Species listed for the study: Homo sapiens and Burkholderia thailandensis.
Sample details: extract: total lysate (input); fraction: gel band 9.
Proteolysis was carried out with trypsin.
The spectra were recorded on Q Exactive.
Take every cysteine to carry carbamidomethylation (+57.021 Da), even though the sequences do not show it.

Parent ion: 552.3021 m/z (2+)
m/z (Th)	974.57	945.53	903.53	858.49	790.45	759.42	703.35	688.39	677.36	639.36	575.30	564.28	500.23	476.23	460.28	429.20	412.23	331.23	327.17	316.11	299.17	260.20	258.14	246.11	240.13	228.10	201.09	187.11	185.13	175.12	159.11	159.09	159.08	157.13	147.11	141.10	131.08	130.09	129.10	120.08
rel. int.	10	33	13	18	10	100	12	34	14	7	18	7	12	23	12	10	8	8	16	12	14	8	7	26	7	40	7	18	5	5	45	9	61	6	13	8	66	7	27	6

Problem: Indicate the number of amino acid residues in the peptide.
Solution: 11 amino acid residues.

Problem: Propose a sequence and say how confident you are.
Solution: SASVALDEAIK
Estimated confidence: 99%

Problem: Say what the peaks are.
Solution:
y7 759.42
a2 131.08
b2 159.08
SV-CO internal 159.11
b3-H2O 228.10
y6 688.39
y9 945.53
y1-H2O 129.10
b3 246.11
y5 575.30
y8 858.49
SV internal 187.11
b4-H2O 327.17
y1 147.11
y4 460.28
DEA internal 316.11
ALDE internal 429.20
y3 331.23
y2 260.20
ASV internal 258.14
EA internal 201.09
ASV-H2O internal 240.13
y1-NH3 130.09
AL-CO internal 157.13
AL internal 185.13

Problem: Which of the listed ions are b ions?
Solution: b2 and b3.

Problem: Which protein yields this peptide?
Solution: Universal stress family protein (C7S16_4500, A0AAW9CWV7, Burkholderia thailandensis), residues 14 to 24.

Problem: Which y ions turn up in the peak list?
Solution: y1, y2, y3, y4, y5, y6, y7, y8 and y9.

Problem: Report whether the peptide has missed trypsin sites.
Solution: The peptide contains none.